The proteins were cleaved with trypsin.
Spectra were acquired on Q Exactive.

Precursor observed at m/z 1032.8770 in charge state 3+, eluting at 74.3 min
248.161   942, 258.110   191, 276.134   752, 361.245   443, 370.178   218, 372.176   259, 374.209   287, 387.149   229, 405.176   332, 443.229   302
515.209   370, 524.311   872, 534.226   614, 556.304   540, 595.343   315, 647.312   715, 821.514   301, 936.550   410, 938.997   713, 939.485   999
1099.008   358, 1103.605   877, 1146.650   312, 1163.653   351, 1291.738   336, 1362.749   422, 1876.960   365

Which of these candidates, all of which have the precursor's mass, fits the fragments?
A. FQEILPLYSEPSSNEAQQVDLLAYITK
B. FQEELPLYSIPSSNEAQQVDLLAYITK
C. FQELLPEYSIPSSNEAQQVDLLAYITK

B, sequence FQEELPLYSIPSSNEAQQVDLLAYITK. b and y ions that find a matching peak: 13 for A, 15 for B and 13 for C.

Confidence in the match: good, 90%
Annotated peaks: 248.16 is y2, 524.31 is y4, 276.13 is b2, 647.31 is b5, 939.00 is y17 2+, 534.23 is b4, 361.25 is y3, 1362.75 is y12, 936.55 is y8, 515.21 is PSSNE internal, 1876.96 is y17, 1163.65 is y10, 1291.74 is y11, 405.18 is b3, 595.34 is y5, 1146.65 is y10-NH3, 821.51 is y7, 374.21 is PLY internal, 372.18 is EEL internal, 387.15 is QEE internal, 258.11 is QE internal